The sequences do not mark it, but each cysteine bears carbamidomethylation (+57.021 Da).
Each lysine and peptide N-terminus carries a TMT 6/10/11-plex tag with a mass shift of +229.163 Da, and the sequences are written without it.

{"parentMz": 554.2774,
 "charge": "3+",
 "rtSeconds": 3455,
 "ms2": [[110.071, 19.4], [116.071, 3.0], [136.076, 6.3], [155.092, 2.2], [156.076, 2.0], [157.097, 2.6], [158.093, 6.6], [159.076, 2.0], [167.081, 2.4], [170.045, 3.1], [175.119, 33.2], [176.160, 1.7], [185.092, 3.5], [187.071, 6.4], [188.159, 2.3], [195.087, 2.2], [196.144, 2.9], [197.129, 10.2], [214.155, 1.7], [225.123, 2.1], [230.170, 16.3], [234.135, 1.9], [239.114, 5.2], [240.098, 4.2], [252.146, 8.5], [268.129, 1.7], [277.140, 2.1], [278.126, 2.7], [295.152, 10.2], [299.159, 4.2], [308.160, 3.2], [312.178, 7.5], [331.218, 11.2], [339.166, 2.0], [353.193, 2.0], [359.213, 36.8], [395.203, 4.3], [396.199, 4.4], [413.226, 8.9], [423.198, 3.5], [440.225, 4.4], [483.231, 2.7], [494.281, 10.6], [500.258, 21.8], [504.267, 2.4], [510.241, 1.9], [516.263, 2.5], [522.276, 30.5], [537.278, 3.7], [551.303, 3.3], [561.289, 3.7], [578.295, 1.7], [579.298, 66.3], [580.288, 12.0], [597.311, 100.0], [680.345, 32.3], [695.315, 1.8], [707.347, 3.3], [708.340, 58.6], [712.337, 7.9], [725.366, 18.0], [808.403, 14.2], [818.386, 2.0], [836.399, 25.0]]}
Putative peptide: EYGEQIDPSTHR
Chance of being right: 0.99
Modified residues: only the fixed ones
Elemental formula: C68[13C]4H110N19[15N]O25
Precursor error: +2.9 ppm
Bond coverage: 11 of 11
Protein: Protein canopy homolog 2 (CNPY2, Q9Y2B0)
Protein positions: 91-102
Precursor neutral mass: 1659.810 Da
Marked peaks: 110.071 H immonium; 136.076 Y immonium; 157.097 internal PS-CO; 158.093 y1-NH3; 159.076 internal GE-CO; 167.081 internal PS-H2O; 175.119 y1; 185.092 internal PS; 187.071 internal GE; 230.170 whole tag; 239.114 internal TH; 295.152 y2-NH3; 299.159 y5(2+); 312.178 y2; 331.218 a1; 359.213 b1; 396.199 y3-NH3; 413.226 y3; 423.198 internal PSTH; 483.231 y4-NH3; 494.281 a2; 500.258 y4; 504.267 b2-H2O; 522.276 b2; 551.303 a3; 561.289 b3-H2O; 579.298 b3; 580.288 y5-NH3; 597.311 y5; 680.345 a4; 695.315 y6-NH3; 708.340 b4; 712.337 y6; 808.403 a5; 818.386 b5-H2O; 836.399 b5

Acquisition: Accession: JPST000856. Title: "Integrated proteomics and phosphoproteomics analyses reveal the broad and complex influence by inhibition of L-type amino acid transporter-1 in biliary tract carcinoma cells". Organism of origin: Homo sapiens. Sample conditions: strain: KKU-100; material: biliary tract cancer cells; extract: whole proteome. The peptides result from digestion with trypsin. Acquisition instrument: Q Exactive.